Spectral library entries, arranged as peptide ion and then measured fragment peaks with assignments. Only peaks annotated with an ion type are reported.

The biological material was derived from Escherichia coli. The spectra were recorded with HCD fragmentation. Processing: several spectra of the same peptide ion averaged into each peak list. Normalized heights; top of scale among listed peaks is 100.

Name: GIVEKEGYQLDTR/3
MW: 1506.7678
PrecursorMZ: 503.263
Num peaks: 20
101.071 5 imm. Q
102.055 6 imm. E
136.076 18 imm. Y
143.118 100 a2
158.093 8 y1-NH3
171.113 21 b2
175.119 24 y1
276.167 81 y2
391.195 10 y3
486.255 8 internal-VEKE
555.284 26 y9²⁺
610.797 8 y10-H2O²⁺
611.297 9 y10-NH3²⁺
619.804 10 y10²⁺
632.336 12 y5
669.338 18 y11²⁺
795.393 5 y6
852.422 24 y7
876.453 6 b8
981.463 25 y8
Chance of being right: 0.99

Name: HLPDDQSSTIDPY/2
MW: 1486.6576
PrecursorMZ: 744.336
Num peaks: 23
110.072 9 imm. H
136.076 11 imm. Y
182.081 4 y1
223.156 5 a2
251.150 12 b2
279.134 100 y2
330.167 2 internal-TID
359.122 2 internal-DDQ
376.149 2 y3-H2O
394.161 17 y3
456.171 4 internal-PDDQ
482.215 2 b9-H2O²⁺
543.201 2 internal-PDDQS
578.256 4 b5
706.318 3 b6
793.340 3 b7
862.365 2 b8-H2O
953.435 2 a9
963.417 6 b9-H2O
981.430 4 b9
1076.497 5 b10-H2O
1094.510 6 b10
1209.541 20 b11
Chance of being right: 0.99